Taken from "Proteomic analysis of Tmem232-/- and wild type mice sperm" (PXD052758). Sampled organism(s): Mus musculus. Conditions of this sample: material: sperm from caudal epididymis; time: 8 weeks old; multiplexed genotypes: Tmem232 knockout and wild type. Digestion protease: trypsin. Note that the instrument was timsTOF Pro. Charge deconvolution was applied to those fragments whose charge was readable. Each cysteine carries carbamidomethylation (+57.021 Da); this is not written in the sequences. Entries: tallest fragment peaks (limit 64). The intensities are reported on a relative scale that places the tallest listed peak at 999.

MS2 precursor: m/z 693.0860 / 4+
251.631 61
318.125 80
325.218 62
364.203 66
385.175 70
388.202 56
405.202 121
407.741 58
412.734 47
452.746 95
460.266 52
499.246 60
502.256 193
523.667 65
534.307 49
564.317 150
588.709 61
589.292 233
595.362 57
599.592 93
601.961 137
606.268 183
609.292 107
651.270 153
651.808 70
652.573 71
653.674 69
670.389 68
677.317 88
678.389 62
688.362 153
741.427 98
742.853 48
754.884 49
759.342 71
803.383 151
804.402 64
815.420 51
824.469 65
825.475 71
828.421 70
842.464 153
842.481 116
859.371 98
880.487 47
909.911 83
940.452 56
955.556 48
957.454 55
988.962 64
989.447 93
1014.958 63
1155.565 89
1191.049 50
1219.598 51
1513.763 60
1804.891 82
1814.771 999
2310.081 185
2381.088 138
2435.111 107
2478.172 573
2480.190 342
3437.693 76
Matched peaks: 405.202 y3+ +ETR; 502.256 y4+ +P; 251.631 y4++; 589.292 y5+ +S; 688.362 y6+ +V; 803.383 y7+ +D; 859.371 y15++; 1814.771 y16+ +P; 1014.958 y18++ +TL; 2310.081 y21+ +PLA; 1155.565 y21++; 2381.088 y22+ +A; 1191.049 y22++; 2478.172 y23+ +P; 670.389 b6+; 741.427 b7+ +A; 842.481 b8+ +T; 955.556 b9+ +L; 824.469 b8-H2O+; 412.734 b8-H2O++
Sequence: YKPAPLATLPSTLDPAEYDVSPETR with a calcium ion in place of two protons (+37.947 Da) (unlocalised), 90%
Species: Mus musculus